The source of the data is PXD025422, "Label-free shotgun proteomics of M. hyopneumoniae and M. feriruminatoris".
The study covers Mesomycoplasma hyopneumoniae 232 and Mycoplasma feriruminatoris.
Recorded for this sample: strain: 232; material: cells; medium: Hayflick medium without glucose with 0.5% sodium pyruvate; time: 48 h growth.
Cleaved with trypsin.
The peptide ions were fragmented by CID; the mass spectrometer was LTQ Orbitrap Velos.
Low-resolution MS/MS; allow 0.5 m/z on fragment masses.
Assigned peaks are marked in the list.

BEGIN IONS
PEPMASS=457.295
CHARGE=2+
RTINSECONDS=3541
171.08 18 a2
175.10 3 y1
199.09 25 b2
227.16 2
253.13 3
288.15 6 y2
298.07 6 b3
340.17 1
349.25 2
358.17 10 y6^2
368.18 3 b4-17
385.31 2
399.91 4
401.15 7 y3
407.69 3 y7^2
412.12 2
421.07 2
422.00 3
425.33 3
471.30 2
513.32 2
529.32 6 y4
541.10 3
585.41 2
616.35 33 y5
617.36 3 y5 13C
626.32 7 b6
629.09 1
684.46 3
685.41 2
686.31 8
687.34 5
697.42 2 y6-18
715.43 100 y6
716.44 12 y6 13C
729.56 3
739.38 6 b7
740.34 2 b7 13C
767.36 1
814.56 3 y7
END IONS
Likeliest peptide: VVVSQLIR
Confidence: 99%
Calculated monoisotopic mass: 912.5757 Da | Matched intensity: 82% | Protein: DNA-directed RNA polymerase subunit beta (rpoB, Q5ZZS1) | Protein's organism: Mesomycoplasma hyopneumoniae | Measured neutral mass: 912.575 Da | Order not shown by the fragments: none